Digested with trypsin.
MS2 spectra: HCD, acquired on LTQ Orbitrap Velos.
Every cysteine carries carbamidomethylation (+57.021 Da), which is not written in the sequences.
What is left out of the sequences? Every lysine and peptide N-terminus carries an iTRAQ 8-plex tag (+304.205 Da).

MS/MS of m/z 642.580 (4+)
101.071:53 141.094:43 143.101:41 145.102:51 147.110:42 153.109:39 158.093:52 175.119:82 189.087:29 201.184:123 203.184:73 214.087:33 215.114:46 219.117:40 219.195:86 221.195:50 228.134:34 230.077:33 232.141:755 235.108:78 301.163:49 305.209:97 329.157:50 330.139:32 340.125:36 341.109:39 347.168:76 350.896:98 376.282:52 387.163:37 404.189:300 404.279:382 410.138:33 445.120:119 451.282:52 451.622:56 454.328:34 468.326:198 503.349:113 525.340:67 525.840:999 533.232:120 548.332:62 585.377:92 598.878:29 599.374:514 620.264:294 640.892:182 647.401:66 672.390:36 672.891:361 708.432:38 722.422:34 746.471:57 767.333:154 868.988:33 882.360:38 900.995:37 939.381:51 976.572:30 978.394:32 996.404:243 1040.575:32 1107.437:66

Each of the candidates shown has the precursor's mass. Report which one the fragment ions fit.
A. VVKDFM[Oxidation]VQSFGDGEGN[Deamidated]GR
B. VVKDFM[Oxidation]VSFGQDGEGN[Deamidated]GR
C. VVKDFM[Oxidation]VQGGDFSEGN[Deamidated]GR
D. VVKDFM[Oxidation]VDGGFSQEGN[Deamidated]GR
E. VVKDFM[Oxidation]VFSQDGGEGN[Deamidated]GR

C, i.e. VVKDFM[Oxidation]VQGGDFSEGN[Deamidated]GR. Matches among the b and y ions: 13 for A, 12 for B, 18 for C, 12 for D and 12 for E.

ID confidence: confident, 99%
Annotation:
ion	m/z
b4^2+	525.840
y2	232.141
b5^2+	599.374
b1	404.279
b6^2+	672.891
y4	404.189
y6	620.264
y10	996.404
b3^2+	468.326
y7	767.333
y5	533.232
b2	503.349
intact tag	305.209
y1	175.119
int. FS	235.108
y3	347.168
int. VKD	647.401
y11-NH3	1107.437
int. KD	548.332
imm. Q	101.071
a1	376.282
y1-NH3	158.093
y9	939.381
y3-H2O	329.157
y2-NH3	215.114
y8	882.360
y4-NH3	387.163
b11^2+	900.995
b7^2+	722.422
int. VQ	228.134
int. GGD	230.077
int. DFM[Oxidation]	410.138
y10-H2O	978.394
y3-NH3	330.139